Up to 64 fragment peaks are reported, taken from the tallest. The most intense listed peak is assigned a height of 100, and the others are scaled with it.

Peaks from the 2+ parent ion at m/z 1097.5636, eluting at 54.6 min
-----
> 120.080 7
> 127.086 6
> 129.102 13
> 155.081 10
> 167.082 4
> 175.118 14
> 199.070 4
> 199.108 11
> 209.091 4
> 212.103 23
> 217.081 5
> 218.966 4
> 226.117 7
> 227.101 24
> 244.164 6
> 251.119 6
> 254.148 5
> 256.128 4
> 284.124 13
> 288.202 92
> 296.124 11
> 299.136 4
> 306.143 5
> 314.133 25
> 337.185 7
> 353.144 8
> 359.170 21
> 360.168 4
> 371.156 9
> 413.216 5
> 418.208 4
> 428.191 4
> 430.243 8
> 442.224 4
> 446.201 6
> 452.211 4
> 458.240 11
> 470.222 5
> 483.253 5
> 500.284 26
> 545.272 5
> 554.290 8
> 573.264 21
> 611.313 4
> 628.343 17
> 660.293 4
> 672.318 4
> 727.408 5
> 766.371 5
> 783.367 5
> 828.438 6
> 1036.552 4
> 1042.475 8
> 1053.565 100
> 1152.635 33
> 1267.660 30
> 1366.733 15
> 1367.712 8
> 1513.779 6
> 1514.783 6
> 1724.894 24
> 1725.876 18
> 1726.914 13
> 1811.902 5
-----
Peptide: VGPESPNFVDVPQTVQPDLR, 99%
Modified residues: none
Theoretical neutral mass: 2193.1066 Da
Explained intensity: 82%
Backbone bonds with an ion: 13 of 19
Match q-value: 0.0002
Stretches of unproven order: V1-P3, P6-N7, P12-T14, P17-D18
Assigned peaks: imm F at 120.08 | int GP-CO at 127.09 | a2 at 129.10 | int GP at 155.08 | y1 at 175.12 | int ES-H2O at 199.07 | int PE-CO at 199.11 | int PE-H2O at 209.09 | int PN at 212.10 | int ES at 217.08 | int PQ at 226.12 | int PE at 227.10 | b3 at 254.15 | int GPE at 284.12 | y2 at 288.20 | int PES-H2O at 296.12 | int SPN at 299.14 | int PES at 314.13 | int PNF at 359.17 | int GPES at 371.16 | int SPNF at 446.20 | b5-H2O at 452.21 | int PNFV at 458.24 | b5 at 470.22 | y4-NH3 at 483.25 | y4 at 500.28 | int PQTVQ at 554.29 | int PNFVD at 573.26 | y5-NH3 at 611.31 | y5 at 628.34 | y6 at 727.41 | y9-NH3 at 1036.55 | b10 at 1042.48 | y9 at 1053.57 | y10 at 1152.64 | y11 at 1267.66 | y12 at 1366.73 | y13 at 1513.78 | y13 iso1 at 1514.78 | y15 at 1724.89 | y16 at 1811.90

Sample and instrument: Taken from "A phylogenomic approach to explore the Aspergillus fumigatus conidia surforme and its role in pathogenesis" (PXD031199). Trypsin shaving of 1e9 conidia for 5 min at 37 C, filtered, acidified, dried; nanoLC (C18, 90 min gradient) on Q Exactive HF, Top15 DDA, positive mode. Experimental condition: material: conidial surface peptides (trypsin shaving); medium: potato dextrose agar. Protease: trypsin. The spectra were recorded on Q Exactive HF.